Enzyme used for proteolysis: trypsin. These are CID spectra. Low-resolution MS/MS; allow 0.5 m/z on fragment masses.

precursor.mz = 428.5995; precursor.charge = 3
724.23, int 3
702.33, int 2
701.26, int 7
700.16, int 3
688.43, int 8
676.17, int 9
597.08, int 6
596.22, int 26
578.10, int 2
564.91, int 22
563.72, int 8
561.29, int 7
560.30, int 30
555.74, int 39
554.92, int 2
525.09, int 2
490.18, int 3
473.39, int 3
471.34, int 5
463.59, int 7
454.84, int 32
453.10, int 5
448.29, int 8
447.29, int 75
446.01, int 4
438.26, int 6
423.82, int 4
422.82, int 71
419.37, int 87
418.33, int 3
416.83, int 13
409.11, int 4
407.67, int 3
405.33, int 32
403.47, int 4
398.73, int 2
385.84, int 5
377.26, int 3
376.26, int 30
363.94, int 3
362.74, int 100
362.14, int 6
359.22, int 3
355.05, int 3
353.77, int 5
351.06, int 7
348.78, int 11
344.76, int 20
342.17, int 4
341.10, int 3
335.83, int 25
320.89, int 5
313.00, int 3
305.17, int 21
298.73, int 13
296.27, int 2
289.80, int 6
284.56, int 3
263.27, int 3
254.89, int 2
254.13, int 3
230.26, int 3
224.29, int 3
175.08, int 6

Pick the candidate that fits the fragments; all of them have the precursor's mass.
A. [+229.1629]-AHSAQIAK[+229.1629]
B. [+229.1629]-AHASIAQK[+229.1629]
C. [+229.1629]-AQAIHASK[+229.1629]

[+229.1629]-AHSAQIAK[+229.1629], labeled A. Compare the matched b and y ions: 16 for A, 10 for B and 4 for C.

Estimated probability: 99%
Assignments: 298.73 b4^2+, 344.76 y4^2+, 362.74 b5^2+, 376.26 y1, 377.26 y1 13C, 419.37 b6^2+, 422.82 precursor-H2O^3+, 438.26 b2, 447.29 y2, 448.29 y2 13C, 454.84 b7^2+, 560.30 y3, 561.29 y3 13C, 596.22 b4, 597.08 b4 13C, 688.43 y4